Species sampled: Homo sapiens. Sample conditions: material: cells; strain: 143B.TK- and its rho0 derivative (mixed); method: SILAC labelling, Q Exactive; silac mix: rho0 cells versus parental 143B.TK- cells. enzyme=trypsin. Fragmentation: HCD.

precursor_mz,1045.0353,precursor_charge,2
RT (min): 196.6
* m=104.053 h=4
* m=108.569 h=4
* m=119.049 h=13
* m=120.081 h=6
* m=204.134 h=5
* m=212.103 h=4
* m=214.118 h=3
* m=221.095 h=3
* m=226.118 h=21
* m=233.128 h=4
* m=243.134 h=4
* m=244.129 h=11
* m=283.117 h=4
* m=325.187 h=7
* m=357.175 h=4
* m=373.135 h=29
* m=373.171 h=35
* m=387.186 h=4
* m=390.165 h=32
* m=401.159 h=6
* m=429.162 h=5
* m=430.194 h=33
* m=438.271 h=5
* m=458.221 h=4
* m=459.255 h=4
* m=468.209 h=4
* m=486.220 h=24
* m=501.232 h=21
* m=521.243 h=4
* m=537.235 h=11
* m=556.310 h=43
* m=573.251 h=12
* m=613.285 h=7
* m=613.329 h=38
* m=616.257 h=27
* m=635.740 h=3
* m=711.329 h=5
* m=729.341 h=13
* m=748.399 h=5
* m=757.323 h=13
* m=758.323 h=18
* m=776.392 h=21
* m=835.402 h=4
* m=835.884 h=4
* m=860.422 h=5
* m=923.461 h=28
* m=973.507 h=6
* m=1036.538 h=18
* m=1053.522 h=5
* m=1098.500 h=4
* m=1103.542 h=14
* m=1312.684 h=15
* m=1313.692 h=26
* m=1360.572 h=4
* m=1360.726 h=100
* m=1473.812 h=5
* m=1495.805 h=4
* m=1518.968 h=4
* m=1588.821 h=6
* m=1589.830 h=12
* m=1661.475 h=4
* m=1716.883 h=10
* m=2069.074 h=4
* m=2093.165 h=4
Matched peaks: 204.13 y2; 459.26 y5; 556.31 y6; 613.33 y7; 776.39 y8; 923.46 y9; 1036.54 y10; 1360.73 y13; 1473.81 y14; 1588.82 y15; 1716.88 y17; 244.13 b2; 373.17 b3; 430.19 b4; 501.23 b5; 616.26 b6; 729.34 b7; 1053.52 b10; 226.12 b2-H2O; 711.33 b7-H2O; 212.10 int(PN); 243.13 int(LE); 325.19 int(LPN); 357.18 int(GADL); 373.14 int(EGAD); 438.27 int(LPNL); 748.40 int(PNLLFY); 120.08 Imm-F
Likeliest peptide: [Carbamyl]-SLEGADLPNLLFYGPPGTGK
Estimated probability: 99%
PTMs: carbamylation on the N-terminus | Calculated monoisotopic mass: 2088.0528 Da | Matched intensity: 63% | Organism: Homo sapiens | Observed mass: 2088.056 Da